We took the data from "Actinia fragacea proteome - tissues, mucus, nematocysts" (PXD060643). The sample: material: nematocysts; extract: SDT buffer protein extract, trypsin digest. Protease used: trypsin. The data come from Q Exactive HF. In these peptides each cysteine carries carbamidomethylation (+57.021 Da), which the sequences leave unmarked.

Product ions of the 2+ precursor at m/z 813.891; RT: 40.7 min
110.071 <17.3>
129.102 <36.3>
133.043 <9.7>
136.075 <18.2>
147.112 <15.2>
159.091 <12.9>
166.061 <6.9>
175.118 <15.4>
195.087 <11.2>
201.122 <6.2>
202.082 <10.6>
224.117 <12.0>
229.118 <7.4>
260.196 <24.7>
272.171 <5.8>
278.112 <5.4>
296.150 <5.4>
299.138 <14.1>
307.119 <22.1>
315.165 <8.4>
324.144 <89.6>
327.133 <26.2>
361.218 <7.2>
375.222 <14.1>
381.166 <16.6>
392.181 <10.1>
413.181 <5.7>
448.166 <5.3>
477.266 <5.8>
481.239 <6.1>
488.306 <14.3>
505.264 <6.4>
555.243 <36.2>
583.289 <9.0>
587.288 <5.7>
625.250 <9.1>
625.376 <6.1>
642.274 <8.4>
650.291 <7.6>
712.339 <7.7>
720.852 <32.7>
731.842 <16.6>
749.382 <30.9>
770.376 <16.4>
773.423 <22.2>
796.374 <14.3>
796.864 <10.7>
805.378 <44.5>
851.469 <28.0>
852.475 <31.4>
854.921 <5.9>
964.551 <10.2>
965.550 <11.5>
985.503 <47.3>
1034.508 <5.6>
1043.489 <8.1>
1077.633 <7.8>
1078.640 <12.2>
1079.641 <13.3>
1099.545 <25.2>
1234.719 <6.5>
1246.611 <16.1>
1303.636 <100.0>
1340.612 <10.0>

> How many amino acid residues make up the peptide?
Number of residues: 14.

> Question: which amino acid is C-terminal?
Arginine, written R.

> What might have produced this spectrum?
WHGFNPDQATALNR
How sure: 99%
Alternatives: n/a

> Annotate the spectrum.
110.071,Imm-H
159.091,Imm-W
175.118,y1
195.087,internal HG
296.150,a2
324.144,b2
381.166,b3
625.250,b5-NH3
642.274,b5
712.339,y13-NH3++
720.852,y13++
773.423,y7
805.378,p-NH3++
985.503,y9
1099.545,y10
1246.611,y11
1303.636,y12
Probably co-isolated: MVCGVILPEPQKPR, charge 2, m/z 812.44; its peaks: y2 272.171, b4 448.166, y5 625.376, y7 851.469, y8 964.551, y9 1077.633